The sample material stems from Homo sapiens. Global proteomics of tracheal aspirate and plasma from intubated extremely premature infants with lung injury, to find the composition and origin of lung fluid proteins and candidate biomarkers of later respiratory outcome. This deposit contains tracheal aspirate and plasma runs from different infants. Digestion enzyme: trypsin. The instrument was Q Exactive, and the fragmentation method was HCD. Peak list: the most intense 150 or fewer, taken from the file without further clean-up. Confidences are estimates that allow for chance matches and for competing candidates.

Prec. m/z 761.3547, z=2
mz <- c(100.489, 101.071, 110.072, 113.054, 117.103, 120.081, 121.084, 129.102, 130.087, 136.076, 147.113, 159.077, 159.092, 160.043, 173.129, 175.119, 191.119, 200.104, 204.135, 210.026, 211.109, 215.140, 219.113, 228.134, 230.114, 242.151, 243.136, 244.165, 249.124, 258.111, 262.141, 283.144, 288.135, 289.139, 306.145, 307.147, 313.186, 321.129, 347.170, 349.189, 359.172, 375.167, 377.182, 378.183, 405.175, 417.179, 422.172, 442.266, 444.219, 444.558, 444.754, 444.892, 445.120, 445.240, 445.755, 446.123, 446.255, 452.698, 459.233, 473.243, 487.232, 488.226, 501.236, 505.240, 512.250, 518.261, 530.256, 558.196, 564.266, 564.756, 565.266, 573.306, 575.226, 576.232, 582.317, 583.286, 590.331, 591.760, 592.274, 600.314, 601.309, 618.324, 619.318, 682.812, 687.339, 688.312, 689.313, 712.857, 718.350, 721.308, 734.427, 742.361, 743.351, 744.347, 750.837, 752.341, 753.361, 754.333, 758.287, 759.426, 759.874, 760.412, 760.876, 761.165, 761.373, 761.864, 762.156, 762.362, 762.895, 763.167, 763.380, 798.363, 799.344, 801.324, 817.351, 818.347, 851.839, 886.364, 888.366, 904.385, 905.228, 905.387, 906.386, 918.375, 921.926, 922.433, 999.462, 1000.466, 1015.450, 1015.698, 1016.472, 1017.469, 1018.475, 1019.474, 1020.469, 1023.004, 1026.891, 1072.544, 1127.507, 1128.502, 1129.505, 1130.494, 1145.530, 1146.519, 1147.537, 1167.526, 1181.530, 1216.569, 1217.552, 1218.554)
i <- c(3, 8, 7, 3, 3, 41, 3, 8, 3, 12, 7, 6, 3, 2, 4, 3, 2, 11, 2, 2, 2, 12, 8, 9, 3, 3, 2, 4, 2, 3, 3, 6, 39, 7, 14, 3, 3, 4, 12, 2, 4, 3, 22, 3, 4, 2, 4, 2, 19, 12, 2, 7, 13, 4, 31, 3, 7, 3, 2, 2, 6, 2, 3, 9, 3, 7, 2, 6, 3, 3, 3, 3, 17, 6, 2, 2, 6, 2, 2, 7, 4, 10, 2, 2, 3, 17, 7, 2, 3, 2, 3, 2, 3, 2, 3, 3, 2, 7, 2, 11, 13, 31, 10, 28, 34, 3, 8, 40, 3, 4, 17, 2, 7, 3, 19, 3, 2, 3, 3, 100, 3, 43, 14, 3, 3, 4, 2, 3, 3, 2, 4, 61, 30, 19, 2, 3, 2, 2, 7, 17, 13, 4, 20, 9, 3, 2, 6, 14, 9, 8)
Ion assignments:
147.113 → y1
262.141 → y2
422.172 → y3
575.226 → y4
688.312 → y5
817.351 → y6
904.385 → y7
452.698 → y7²⁺
1017.469 → y8
1145.530 → y9
1216.569 → y10
159.077 → b2
306.145 → b3
377.182 → b4
505.240 → b5
618.324 → b6
129.102 → y1-H2O
130.087 → y1-NH3
558.196 → y4-NH3
799.344 → y6-H2O
886.364 → y7-H2O
999.462 → y8-H2O
1127.507 → y9-H2O
1128.502 → y9-NH3
564.266 → y9-H2O²⁺
564.756 → y9-NH3²⁺
288.135 → b3-H2O
359.172 → b4-H2O
487.232 → b5-H2O
600.314 → b6-H2O
349.189 → a4
590.331 → a6
752.341 → precursor-H2O²⁺
191.119 → int. FA-CO
200.104 → int. AQ
215.140 → int. EL-CO
219.113 → int. FA
242.151 → int. QL
243.136 → int. EL
249.124 → int. TF
313.186 → int. AQL
347.170 → int. FAQ
101.071 → imm. Q
110.072 → imm. H
120.081 → imm. F
121.084 → imm. F 13C
289.139 → b3-H2O 13C
307.147 → b3 13C
378.183 → b4 13C
576.232 → y4 13C
689.313 → y5 13C
818.347 → y6 13C
905.387 → y7 13C
906.386 → y7 13C2
1000.466 → y8-H2O 13C
1018.475 → y8 13C
1019.474 → y8 13C2
1020.469 → y8 13C3
1129.505 → y9-NH3 13C
Potential peptides:
1) GTFAQLSELH(ox)C(cam)DK: 90%
PTMs: oxidation on H10 and carbamidomethylation on C11; Monoisotopic mass: 1520.6929 Da; Precursor error: +1.3 ppm; Matched intensity: 57%; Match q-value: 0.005; Measured neutral mass: 1520.695 Da